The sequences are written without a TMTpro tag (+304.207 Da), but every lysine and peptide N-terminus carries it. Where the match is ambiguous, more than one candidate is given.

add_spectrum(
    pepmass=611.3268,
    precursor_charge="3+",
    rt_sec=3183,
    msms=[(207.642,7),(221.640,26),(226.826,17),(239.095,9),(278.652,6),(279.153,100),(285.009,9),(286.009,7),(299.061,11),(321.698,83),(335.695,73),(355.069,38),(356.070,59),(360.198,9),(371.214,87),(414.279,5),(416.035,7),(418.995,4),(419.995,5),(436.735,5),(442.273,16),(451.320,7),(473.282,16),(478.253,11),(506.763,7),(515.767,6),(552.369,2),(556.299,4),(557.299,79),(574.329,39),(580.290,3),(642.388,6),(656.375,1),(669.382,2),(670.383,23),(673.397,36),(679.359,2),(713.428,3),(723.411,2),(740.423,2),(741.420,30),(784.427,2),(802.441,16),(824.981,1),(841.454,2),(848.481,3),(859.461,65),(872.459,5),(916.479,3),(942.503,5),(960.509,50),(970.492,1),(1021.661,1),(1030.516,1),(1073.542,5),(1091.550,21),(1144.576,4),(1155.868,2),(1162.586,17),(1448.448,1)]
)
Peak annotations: b1++ 221.640, b2++ 279.153, b3++ 335.695, y3+ 360.198, b4++ 371.214, a1+ 414.279, b5++ 436.735, b1+ 442.273, y4+ 473.282, b6-H2O++ 478.253, b7-H2O++ 506.763, b7++ 515.767, b2+ 557.299, y5+ 574.329, b8++ 580.290, a3+ 642.388, y6-NH3+ 656.375, b3+ 670.383, y6+ 673.397, a4+ 713.428, b4-H2O+ 723.411, b4+ 741.420, y7-H2O+ 784.427, y7+ 802.441, y8-H2O+ 841.454, y8+ 859.461, b5+ 872.459, precursor++ 916.479, y9-H2O+ 942.503, y9+ 960.509, y10-H2O+ 1073.542, y10+ 1091.550, y11-H2O+ 1144.576, y11+ 1162.586
Peptide matches:
- HDIAMTGEVTLQGR	0.99
Modifications: only the fixed ones; Molecular formula: C71[13C]7H131N21[15N]2O25S; Calculated mass: 1830.9583 Da; Explained intensity: 73%; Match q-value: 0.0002; From protein: Lon protease 2 (lon2, Q6MGP8); Residues: 704-717; Residues the ladder does not order: Q12-R14

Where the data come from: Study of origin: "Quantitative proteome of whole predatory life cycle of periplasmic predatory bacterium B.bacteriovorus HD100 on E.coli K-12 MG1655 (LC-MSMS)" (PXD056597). The sample analysed here came from Bdellovibrio bacteriovorus HD100. Recorded for this sample: strain: HD100 and K-12 MG1655; material: cell pellet; genotype: wild type; medium: Ca/HEPES buffer. Proteolytic enzyme: trypsin. Instrument: Orbitrap Fusion Lumos.